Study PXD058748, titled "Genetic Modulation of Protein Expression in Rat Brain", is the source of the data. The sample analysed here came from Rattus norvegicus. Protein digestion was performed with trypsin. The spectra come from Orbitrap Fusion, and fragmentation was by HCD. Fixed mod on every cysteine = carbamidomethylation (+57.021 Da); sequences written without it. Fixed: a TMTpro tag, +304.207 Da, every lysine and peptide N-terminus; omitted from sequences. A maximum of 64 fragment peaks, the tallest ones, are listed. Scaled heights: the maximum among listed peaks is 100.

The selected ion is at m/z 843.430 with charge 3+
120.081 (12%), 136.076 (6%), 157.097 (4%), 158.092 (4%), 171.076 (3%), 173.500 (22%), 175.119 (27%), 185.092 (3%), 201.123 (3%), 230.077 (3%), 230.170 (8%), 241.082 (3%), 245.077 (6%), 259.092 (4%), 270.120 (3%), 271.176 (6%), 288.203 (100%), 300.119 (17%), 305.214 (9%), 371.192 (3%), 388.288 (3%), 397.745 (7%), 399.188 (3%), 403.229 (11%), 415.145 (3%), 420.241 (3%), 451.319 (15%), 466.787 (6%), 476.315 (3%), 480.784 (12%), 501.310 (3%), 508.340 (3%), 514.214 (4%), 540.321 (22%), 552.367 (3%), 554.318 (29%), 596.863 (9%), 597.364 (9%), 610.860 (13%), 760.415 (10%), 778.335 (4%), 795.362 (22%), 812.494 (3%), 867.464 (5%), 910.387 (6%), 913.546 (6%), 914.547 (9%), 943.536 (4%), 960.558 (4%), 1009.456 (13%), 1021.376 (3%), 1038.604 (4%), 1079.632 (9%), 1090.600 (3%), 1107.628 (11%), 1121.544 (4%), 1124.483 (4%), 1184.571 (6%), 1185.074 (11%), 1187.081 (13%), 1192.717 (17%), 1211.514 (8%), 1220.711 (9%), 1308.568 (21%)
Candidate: GRPITMFIPSDVDNYDDIR (high, 99%)
Mods: only the fixed ones | Calculated monoisotopic mass: 2527.2702 Da | Matched intensity: 68% | Species: Rattus norvegicus | Residues the ladder does not order: G1-M6, N14-D16
Assigned peaks: imm. F = 120.081, imm. Y = 136.076, int(PS-CO) = 157.097, y1-NH3 = 158.092, y1 = 175.119, int(PS) = 185.092, int(DN) = 230.077, y2-NH3 = 271.176, y2 = 288.203, int(PSD) = 300.119, cleaved tag = 305.214, int(PSDV) = 399.188, y3 = 403.229, b6++ = 480.784, b2-NH3 = 501.310, int(PSDVD) = 514.214, b7++ = 554.318, b8++ = 610.860, b11++ = 760.415, y6-NH3 = 778.335, y6 = 795.362, b5-NH3 = 812.494, b13++ = 867.464, y7 = 910.387, b6-NH3 = 943.536, b6 = 960.558, y8 = 1009.456, a7 = 1079.632, b7-NH3 = 1090.600, b7 = 1107.628, y9 = 1124.483, a8 = 1192.717, y10 = 1211.514, b8 = 1220.711, y11 = 1308.568